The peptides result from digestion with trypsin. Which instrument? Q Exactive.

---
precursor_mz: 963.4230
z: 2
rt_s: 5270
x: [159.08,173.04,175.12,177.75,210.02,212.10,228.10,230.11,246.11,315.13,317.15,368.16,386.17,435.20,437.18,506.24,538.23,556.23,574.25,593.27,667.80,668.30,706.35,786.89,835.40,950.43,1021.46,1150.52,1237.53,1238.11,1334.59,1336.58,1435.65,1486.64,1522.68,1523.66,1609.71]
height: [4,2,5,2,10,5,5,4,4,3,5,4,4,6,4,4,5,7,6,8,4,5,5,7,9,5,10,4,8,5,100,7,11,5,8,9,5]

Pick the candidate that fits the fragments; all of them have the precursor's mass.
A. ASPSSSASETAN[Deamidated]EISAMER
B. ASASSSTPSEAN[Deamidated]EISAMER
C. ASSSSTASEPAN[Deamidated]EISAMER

B (ASASSSTPSEAN[Deamidated]EISAMER).

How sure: secure
Peak assignments:
m/z 159.08: b2
m/z 175.12: y1
m/z 212.10: b3-H2O
m/z 228.10: SAS-H2O internal
m/z 230.11: b3
m/z 246.11: SAS internal
m/z 317.15: b4
m/z 386.17: b5-H2O
m/z 435.20: y3
m/z 506.24: y4
m/z 574.25: b7-H2O
m/z 593.27: y5
m/z 667.80: y12²⁺
m/z 668.30: y12²⁺ 13C
m/z 706.35: y6
m/z 835.40: y7
m/z 950.43: y8
m/z 1021.46: y9
m/z 1150.52: y10
m/z 1237.53: y11
m/z 1334.59: y12
m/z 1435.65: y13
m/z 1522.68: y14
m/z 1609.71: y15